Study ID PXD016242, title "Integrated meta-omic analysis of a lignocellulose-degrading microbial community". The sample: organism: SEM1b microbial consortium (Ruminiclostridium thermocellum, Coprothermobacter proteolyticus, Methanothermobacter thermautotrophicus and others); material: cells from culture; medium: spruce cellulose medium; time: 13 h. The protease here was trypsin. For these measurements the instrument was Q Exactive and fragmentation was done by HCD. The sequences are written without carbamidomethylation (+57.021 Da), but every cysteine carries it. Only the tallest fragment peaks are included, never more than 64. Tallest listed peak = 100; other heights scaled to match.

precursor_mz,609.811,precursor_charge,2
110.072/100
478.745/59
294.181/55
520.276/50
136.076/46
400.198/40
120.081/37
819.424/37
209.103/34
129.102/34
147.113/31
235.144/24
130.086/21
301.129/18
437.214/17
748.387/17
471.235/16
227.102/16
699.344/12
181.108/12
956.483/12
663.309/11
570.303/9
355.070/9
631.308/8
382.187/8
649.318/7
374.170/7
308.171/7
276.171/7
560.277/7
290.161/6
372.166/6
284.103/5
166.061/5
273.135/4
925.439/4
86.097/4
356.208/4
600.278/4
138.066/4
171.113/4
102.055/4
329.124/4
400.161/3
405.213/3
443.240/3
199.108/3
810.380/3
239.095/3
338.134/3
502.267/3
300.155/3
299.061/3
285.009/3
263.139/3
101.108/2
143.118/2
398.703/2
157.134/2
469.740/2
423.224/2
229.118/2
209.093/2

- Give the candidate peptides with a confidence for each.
    VYHAVEPEFK, probability 99%

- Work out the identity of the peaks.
  Imm-K 101.108, Imm-E 102.055, Imm-H 110.072, Imm-F 120.081, y(1)-H2O 129.102, y(1)-NH3 130.086, Imm-Y 136.076, int. AV-CO 143.118, y(1) 147.113, int. AV 171.113, int. HA-CO 181.108, int. EP-CO 199.108, int. EP-H2O 209.093, int. HA 209.103, int. EP 227.102, int. VE 229.118, a(2) 235.144, b(2) 263.139, int. YH-CO 273.135, y(2)-H2O 276.171, y(2) 294.181, int. AVE 300.155, int. YH 301.129, int. HAV 308.171, int. YHA 372.166, int. PEF 374.170, b(3)-H2O 382.187, b(7)^2 398.703, b(3) 400.198, y(3)-H2O 405.213, y(3) 423.224, int. HAVE 437.214, a(4) 443.240, y(8)-H2O^2 469.740, b(4) 471.235, y(8)^2 478.745, y(4)-H2O 502.267, y(4) 520.276, y(9)^2 560.277, b(5) 570.303, y(5)-H2O 631.308, y(5) 649.318, b(6) 699.344, y(6) 748.387, y(7) 819.424, b(8) 925.439, y(8) 956.483

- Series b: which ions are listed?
  b2, b3, b4, b5, b6, b7 and b8.

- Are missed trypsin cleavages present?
  Missed cleavages: none.

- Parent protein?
  Glycine reductase complex selenoprotein A (SAMN05660923_01935, A0A1H2ZZF4, Tepidimicrobium xylanilyticum), residues 60 to 69.

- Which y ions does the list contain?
  y1, y2, y3, y4, y5, y6, y7, y8 and y9.